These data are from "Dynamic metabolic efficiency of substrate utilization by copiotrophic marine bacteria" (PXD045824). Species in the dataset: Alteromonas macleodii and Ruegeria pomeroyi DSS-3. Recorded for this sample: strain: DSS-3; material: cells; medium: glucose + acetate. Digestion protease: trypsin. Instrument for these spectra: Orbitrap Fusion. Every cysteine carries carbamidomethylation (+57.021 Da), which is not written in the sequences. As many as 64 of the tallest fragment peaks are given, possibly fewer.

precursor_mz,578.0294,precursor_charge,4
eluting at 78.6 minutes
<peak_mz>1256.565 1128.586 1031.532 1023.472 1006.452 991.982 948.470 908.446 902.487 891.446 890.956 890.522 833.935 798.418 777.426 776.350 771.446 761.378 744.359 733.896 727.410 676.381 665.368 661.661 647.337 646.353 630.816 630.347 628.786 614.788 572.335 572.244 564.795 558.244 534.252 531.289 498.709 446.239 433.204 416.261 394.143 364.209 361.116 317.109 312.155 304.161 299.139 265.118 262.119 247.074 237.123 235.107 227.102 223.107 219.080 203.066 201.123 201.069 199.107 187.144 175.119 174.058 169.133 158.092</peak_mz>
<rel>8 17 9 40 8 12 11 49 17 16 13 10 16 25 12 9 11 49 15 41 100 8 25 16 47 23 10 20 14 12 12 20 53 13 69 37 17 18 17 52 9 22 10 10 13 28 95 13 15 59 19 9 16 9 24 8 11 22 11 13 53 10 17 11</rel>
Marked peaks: {"175.119": "y1+ +R", "416.261": "y4+ +AVA", "531.289": "y5+ +D", "727.410": "y7+ +PV", "364.209": "y7++", "572.335": "y10++ +RFI", "665.368": "y12++ +AD", "733.896": "y13++ +H", "798.418": "y14++ +E", "833.935": "y15++ +A", "890.956": "y16++ +N", "948.470": "y17++ +D", "991.982": "y18++ +S", "661.661": "y18+++", "158.092": "y1-NH3+", "1023.472": "b18-H2O++", "299.139": "a2+", "203.066": "SD internal", "312.155": "PVD internal", "317.109": "SDN internal"}
Peptide: YYSDNAEHADRFIPVDAVAR - 0.99
Chemical formula: C102H149N29O33; Calculated monoisotopic mass: 2308.0873 Da; Precursor error: +0.5 ppm; Intensity explained: 41%; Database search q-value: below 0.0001; Protein's organism: Ruegeria pomeroyi
Probable co-eluting peptide: MDFNLTEER, charge 2, m/z 577.76; its peaks: b2+ 247.074, y2+ 304.161, b3+ 394.143, y3+ 433.204, y4+ 534.252, y5+ 647.337, y6+ 761.378, y7+ 908.446